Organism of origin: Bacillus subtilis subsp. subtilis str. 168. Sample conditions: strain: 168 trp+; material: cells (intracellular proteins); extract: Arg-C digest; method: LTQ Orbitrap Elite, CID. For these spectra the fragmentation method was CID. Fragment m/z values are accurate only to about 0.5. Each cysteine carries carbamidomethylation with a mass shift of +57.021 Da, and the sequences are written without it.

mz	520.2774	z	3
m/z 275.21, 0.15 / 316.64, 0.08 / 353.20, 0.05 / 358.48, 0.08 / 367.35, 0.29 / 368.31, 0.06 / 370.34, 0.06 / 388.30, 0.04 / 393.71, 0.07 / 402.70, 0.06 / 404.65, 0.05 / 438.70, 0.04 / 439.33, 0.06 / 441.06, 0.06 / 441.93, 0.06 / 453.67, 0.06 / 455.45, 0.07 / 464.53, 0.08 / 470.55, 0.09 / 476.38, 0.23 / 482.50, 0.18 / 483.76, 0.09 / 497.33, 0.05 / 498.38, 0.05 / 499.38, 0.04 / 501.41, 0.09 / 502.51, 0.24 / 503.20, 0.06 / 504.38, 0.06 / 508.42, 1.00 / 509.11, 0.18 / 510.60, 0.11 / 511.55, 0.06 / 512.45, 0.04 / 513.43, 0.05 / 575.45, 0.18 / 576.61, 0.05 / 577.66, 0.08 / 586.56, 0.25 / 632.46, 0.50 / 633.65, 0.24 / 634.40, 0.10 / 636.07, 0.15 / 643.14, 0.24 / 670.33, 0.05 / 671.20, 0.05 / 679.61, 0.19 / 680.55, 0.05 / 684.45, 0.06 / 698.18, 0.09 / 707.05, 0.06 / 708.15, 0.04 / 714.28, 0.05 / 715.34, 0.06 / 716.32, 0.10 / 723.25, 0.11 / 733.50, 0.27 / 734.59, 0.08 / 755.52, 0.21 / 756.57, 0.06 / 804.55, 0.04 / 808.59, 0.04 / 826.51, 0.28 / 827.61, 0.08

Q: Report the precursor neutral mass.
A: With 1.00728 as the proton mass, (m/z − 1.00728) × 3 = 1557.810 Da.

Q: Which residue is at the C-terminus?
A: K (lysine).

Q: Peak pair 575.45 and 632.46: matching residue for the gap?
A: They sit 57.01 apart, and that matches glycine (G) (residue mass 57.02).

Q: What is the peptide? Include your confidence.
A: GGSSVKPAAATGGNEKK [99%]

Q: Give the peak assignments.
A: 275.21: y2 +KK; 575.45: y5 +GNE; 632.46: y6 +G; 733.50: y7 +T; 367.35: y7^2+; 804.55: y8 +A; 586.56: y12^2+; 636.07: y13^2+ +V; 679.61: y14^2+ +S; 723.25: y15^2+ +S; 388.30: b5; 684.45: b8 +KPA; 755.52: b9 +A; 826.51: b10 +A; 464.53: b11^2+ +T; 643.14: b15^2+; 707.05: b16^2+ +K; 698.18: b16-H2O^2+; 501.41: y4-NH3 or y16^3+; 576.61: y5 isotope; 633.65: y6 isotope; 734.59: y7 isotope; 756.57: b9 isotope; 827.61: b10 isotope

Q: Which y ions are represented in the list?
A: y2, y5, y6, y7, y8, y12, y13, y14 and y15.

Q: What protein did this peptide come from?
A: Putative uncharacterized protein YdcP (ydcP, P96633), residues 110 to 126.